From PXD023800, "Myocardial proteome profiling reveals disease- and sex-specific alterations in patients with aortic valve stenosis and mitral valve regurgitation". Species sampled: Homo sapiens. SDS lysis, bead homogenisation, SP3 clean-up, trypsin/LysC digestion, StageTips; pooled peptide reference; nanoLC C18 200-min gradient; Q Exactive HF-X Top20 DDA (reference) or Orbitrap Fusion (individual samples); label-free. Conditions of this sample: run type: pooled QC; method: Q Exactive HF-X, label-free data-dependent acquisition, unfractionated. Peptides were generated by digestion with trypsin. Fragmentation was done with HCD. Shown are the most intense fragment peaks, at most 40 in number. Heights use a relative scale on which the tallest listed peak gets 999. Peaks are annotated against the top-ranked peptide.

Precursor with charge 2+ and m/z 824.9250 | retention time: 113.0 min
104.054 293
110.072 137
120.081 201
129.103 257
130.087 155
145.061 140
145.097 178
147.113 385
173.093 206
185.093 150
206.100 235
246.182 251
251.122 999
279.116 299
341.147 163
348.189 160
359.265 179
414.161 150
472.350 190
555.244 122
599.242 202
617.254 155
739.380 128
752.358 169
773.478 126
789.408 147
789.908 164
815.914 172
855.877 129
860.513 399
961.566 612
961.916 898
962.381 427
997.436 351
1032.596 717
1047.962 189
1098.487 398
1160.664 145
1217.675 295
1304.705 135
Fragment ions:
* 1032.596 = y10
* 961.566 = y9
* 860.513 = y8
* 147.113 = y1
* 1217.675 = y12
* 129.103 = y1-H2O
* 246.182 = y2
* 173.093 = b2
* 599.242 = b7-H2O
* 472.350 = y4
* 359.265 = y3
* 145.097 = a2
* 815.914 = parent-H2O 2+
* 789.908 = y16 2+ isotope
* 617.254 = b7
* 130.087 = y1-NH3
* 414.161 = b5-H2O
* 789.408 = y16 2+
* 1160.664 = y11
* 145.061 = int. GS
* 1304.705 = y13
* 773.478 = y7
Peptide candidates:
1. ATN(deam)GSGQATSTAELLVK (98%)
Modified residues: deamidation on N3; Calculated monoisotopic mass: 1647.8315 Da; Precursor mass error: +2.4 ppm; Share of listed intensity explained: 50%; Bonds covered: 13 of 16; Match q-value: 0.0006; Source protein: Titin (TTN, Q8WZ42); Measured neutral mass: 1647.835 Da; Residues the ladder does not order: N3-G4, T11-E13